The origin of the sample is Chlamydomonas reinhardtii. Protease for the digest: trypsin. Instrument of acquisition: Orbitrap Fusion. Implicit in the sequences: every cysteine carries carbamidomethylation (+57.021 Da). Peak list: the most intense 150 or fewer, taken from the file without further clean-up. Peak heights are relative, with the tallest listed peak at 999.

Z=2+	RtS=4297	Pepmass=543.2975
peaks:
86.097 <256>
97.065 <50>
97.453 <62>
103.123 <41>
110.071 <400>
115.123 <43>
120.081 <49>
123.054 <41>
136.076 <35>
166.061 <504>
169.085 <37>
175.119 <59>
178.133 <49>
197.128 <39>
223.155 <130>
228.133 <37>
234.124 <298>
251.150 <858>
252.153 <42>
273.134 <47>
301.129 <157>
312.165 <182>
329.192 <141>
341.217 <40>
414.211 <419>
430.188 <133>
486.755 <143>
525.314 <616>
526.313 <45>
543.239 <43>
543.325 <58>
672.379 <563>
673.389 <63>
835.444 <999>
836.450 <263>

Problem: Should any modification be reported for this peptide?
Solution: No modification to report.

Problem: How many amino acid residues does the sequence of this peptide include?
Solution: Residues: 9.

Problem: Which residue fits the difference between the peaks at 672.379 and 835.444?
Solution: The distance between the peaks is 163.065, which fits the residue mass of tyrosine (Y), 163.063.

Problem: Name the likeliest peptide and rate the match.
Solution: IHYFPVPGR
Probability: 99%
Other contenders: n/a

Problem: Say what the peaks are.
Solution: 86.097 -> imm L/I, 110.071 -> imm H, 120.081 -> imm F, 136.076 -> imm Y, 175.119 -> y1, 197.128 -> int PV, 223.155 -> a2, 251.150 -> b2, 252.153 -> b2 iso1, 273.134 -> int HY-CO, 301.129 -> int HY, 312.165 -> y3-NH3, 329.192 -> y3, 414.211 -> b3, 486.755 -> y8^2, 525.314 -> y5, 526.313 -> y5 iso1, 672.379 -> y6, 835.444 -> y7, 836.450 -> y7 iso1

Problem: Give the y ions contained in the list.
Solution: y1, y3, y5, y6, y7 and y8.

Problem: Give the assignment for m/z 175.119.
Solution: That peak, m/z 175.119, is y1: the last residue (R), charge 1+.

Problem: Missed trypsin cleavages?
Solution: Missed cleavages: none.